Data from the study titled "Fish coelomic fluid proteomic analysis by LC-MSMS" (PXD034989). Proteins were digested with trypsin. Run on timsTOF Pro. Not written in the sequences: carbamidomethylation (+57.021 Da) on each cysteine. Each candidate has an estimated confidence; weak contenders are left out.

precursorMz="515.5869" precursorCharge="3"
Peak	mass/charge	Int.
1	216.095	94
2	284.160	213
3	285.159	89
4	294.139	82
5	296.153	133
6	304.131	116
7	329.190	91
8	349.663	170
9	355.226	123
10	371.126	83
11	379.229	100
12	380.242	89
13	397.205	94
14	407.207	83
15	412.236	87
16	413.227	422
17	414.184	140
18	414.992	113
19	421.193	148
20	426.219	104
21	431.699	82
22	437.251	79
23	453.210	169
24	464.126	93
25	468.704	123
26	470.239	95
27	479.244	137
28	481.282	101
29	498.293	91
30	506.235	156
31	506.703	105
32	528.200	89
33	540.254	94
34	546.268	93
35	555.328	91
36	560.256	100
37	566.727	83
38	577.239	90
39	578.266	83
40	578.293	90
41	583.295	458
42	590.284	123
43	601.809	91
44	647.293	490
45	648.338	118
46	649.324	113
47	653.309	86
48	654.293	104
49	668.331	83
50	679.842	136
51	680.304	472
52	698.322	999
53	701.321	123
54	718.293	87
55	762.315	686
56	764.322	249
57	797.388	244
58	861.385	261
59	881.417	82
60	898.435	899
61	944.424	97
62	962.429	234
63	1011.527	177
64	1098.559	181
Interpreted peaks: y3+ +THR 413.227, y4+ +M[+15.9949] 560.256, y5+ +S 647.293, y6+ +D 762.315, y7+ +V 861.385, y8+ +T 962.429, y12++ 679.842, b4+ 470.239, y5-CH4SO+ 583.295, y6-CH4SO+ 698.322, y7-CH4SO+ 797.388, y8-CH4SO+ 898.435, y8-H2O+ 944.424, int PVS 284.160, int PVSLT 498.293
Candidate peptides: {"WPVSLTVDSM[+15.9949]THR": "99%"}
Modifications: oxidation on M10
Theoretical neutral mass: 1543.7453 Da
Share of listed intensity explained: 48%
Backbone bonds with an ion: 8 of 12
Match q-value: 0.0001